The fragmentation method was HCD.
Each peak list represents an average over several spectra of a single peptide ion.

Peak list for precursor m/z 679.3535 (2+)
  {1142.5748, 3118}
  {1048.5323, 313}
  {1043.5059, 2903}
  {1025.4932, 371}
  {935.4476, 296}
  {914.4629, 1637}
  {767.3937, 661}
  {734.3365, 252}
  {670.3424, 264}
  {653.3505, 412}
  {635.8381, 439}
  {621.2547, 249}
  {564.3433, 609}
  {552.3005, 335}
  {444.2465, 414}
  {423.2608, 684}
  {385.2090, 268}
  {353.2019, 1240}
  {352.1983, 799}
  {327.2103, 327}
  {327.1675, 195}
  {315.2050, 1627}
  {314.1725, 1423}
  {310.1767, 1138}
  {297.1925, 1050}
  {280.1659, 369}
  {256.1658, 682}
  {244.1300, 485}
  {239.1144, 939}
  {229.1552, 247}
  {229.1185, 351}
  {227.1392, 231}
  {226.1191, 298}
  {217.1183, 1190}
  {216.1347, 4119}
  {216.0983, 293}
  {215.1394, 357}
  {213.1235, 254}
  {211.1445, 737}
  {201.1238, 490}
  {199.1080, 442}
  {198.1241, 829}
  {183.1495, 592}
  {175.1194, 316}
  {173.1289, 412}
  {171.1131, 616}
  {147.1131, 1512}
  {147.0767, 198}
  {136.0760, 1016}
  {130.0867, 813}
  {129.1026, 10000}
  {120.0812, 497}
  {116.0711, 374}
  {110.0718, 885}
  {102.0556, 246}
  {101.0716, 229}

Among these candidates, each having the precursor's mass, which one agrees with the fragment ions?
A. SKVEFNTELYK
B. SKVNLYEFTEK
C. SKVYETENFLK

The answer is A.

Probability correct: 99%
Explained peaks:
129.1026 y1-H2O
216.1347 b2
1142.5748 y9
1043.5059 y8
914.4629 y7
315.2050 b3
147.1131 y1
310.1767 y2
297.1925 b3-H2O
136.0760 immonium Y
198.1241 b2-H2O
130.0867 y1-NH3
423.2608 y3
767.3937 y6
120.0812 immonium F
201.1238 int(VE-CO)
199.1080 b2-NH3
635.8381 y10(2+)
444.2465 b4
653.3505 y5
1025.4932 y8-H2O
229.1185 int(VE)
552.3005 y4
1048.5323 b9
935.4476 b8
216.0983 int(NT)
670.3424 parent-H2O(2+)
102.0556 immonium E